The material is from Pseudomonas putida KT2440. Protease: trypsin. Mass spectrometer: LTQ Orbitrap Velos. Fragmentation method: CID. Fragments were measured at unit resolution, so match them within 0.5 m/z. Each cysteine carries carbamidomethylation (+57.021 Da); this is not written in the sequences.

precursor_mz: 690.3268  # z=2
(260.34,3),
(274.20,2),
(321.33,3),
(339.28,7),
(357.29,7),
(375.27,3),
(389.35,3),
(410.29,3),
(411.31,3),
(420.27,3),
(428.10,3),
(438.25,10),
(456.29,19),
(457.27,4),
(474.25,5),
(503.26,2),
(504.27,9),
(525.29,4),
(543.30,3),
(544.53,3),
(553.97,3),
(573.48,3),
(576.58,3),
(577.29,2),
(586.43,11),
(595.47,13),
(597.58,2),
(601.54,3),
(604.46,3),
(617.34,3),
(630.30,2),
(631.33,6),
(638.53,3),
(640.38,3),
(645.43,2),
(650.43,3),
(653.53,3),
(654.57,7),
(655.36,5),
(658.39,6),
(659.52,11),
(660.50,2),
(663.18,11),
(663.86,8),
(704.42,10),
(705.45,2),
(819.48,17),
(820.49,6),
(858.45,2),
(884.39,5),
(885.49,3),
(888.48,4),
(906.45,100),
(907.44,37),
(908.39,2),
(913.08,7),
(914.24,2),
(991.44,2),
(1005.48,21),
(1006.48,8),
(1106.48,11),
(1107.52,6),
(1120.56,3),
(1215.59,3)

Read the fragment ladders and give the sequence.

From precursor m/z 690.3268 and charge 2+, the neutral mass comes to 1378.639 Da.

y ions, from the C-terminus, starting at water plus a proton (19.018):
y2 260.34: +241.32 = a gap that may be K/Q + L/I (this step gives no order)
y3 389.35: +129.01 = E
y4 504.27: +114.92 = D
y5 617.34: +113.07 = L/I
y6 704.42: +87.08 = S
y7 819.48: +115.06 = D
y8 906.45: +86.97 = S
y9 1005.48: +99.03 = V
y10 1106.48: +101.00 = T
The last y ion falls 273.17 short of MH+, which corresponds to a gap that may be C(+57.02) + L/I, or S + W (this step gives no order)

b series, reading in from the N-terminus, initial value a proton (1.007):
b? 274.20: +273.19 = a gap that may be C(+57.02) + L/I, or S + W (this step gives no order)
b? 375.27: +101.07 = T
b? 474.25: +98.98 = V
b? 991.44: +517.19 = a gap, left open
b? 1120.56: +129.12 = E
What is left from the last b ion to MH+ less water: 241.08 = a gap that may be K/Q + L/I (this step gives no order)

Result: [273.19 Da]TVSDSLDE[241.32 Da], incomplete where a mass is shown. Mass does not tell L from I, so L stands for either.

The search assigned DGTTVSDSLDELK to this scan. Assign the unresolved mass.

Gap 273.19 -> DGT (273.096)
Gap 241.32 -> LK (241.179)
The whole peptide comes to 1378.646 Da, against 1378.639 measured.

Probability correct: 99%
Labelled peaks: 906.45 (y(8)), 907.44 (y(8) iso1), 1005.48 (y(9)), 456.29 (b(5)-H2O), 819.48 (y(7)), 595.47 (y(11)-H2O++), 1106.48 (y(10)), 704.42 (y(6)), 504.27 (y(4)), 1006.48 (y(9) iso1), 357.29 (b(4)-H2O), 1107.52 (y(10) iso1), 820.49 (y(7) iso1), 474.25 (b(5)), 457.27 (b(5)-H2O iso1), 888.48 (y(8)-H2O), 617.34 (y(5)), 543.30 (b(6)-H2O), 389.35 (y(3)), 1120.56 (b(11)), 260.34 (y(2)), 375.27 (b(4)), 1215.59 (b(12)-H2O), 410.29 (y(7)++), 858.45 (b(9)-H2O), 705.45 (y(6) iso1), 991.44 (b(10)), 274.20 (b(3)), 503.26 (y(9)++)